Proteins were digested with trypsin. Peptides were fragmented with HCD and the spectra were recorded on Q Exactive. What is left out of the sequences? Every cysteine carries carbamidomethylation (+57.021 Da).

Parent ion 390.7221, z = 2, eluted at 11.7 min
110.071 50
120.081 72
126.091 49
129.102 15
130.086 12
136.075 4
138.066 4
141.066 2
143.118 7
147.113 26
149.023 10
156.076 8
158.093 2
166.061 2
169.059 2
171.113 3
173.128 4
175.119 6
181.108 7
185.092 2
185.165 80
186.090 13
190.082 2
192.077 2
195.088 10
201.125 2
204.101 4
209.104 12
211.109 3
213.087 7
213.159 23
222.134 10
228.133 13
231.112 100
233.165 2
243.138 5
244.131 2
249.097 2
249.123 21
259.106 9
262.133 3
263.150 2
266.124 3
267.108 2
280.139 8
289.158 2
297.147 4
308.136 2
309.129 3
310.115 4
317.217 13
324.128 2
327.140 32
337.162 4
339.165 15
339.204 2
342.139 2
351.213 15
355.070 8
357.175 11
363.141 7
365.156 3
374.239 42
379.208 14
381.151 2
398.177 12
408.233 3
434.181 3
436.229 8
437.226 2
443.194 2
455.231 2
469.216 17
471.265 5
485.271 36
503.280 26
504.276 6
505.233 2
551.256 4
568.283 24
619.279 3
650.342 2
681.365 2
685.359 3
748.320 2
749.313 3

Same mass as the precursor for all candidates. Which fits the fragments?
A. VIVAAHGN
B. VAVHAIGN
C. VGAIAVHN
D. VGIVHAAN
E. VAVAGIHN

Chosen: A (VIVAAHGN).

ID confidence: 99%
Fragment matches: 110.071 is immonium H, 185.165 is a(2), 190.082 is y(2), 213.159 is b(2), 266.124 is int(AHG), 280.139 is int(AAH), 309.129 is y(3)-H2O, 310.115 is y(3)-NH3, 327.140 is y(3), 337.162 is int(AAHG), 379.208 is int(VAAH), 381.151 is y(4)-NH3, 398.177 is y(4), 469.216 is y(5), 551.256 is y(6)-NH3, 568.283 is y(6), 681.365 is y(7)